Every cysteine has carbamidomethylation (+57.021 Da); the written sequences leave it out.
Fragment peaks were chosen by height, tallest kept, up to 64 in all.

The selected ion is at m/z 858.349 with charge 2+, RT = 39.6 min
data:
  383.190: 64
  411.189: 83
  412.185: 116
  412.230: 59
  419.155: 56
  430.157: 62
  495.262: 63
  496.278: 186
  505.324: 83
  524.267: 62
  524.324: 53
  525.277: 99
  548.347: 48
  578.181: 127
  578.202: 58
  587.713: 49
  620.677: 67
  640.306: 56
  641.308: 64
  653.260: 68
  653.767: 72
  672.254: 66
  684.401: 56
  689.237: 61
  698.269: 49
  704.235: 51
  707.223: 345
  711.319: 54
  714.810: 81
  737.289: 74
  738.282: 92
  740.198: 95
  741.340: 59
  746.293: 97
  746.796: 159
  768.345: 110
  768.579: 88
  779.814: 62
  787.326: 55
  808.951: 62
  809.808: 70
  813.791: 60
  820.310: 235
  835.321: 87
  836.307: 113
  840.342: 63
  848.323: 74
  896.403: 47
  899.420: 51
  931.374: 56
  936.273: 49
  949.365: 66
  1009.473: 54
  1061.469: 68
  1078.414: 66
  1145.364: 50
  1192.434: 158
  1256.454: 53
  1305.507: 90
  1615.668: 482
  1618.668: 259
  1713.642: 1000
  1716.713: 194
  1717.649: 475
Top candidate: (-17.03)-QIGEIDEQIECY(+79.97)R
Match probability: 0.99
Modifications: cyclisation to pyroglutamate on the N-terminus and phosphorylation on Y12
Monoisotopic mass: 1714.6910 Da
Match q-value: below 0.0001
Organism: Homo sapiens
Order taken from the database: Q1-I2, G3-E4, D6-E7, C11-R13
Explained peaks:
mz,ion
578.181,y3
707.223,y4
820.310,y5
1192.434,y8
1305.507,y9
653.260,y9 2+
746.293,y11 2+
411.189,b4
524.267,b5
768.345,b7
896.403,b8
1009.473,b9
587.713,y8-H2O 2+
737.289,y11-H2O 2+
383.190,a4
496.278,a5
653.767,y9 2+ isotope
746.796,y11 2+ isotope

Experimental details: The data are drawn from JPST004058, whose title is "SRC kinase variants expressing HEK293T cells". Taxon: Homo sapiens. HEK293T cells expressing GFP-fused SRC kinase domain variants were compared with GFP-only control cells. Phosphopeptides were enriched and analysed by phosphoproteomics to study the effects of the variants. Sample details: strain: HEK293T; material: cell lysate; extract: TiO2 phosphopeptide enrichment. The protease used was trypsin.